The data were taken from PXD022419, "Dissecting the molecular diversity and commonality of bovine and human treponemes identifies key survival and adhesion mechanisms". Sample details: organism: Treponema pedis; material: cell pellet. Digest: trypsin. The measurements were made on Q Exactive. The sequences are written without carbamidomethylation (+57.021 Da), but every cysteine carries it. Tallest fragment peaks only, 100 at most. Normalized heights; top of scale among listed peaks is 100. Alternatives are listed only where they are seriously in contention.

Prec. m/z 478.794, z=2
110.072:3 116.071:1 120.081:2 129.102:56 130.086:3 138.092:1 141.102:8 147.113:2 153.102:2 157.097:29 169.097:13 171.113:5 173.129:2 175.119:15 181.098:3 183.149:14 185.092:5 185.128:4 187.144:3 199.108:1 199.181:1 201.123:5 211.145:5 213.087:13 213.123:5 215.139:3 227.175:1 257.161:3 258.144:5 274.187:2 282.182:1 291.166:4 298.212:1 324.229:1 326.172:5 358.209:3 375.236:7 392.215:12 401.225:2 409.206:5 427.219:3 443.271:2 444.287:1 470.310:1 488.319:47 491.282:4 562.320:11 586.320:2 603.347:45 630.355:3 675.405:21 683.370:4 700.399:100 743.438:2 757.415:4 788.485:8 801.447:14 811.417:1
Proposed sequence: APILAVTGSK
Reliability: 0.98
Not ruled out: none in contention
Chemical formula: C43H77N11O13; Monoisotopic mass: 955.5702 Da; Intensity explained: 28%; Bond coverage: 8 of 9; Measured neutral mass: 955.573 Da
Peak identities:
y1-H2O: 129.102
y1-NH3: 130.086
a2: 141.102
y1: 147.113
b2: 169.097
b3: 282.182
y3: 291.166
y4: 392.215
y9²⁺: 443.271
y5: 491.282
y6: 562.320
y7: 675.405
y8: 788.485
Probably mixed in: GVTPDLTVR, charge 2, m/z 479.27; its peaks: b2 157.097, y1 175.119, b3 258.144, y2 274.187, y3 375.236, y4 488.319, y5 603.347, y6 700.399, y7 801.447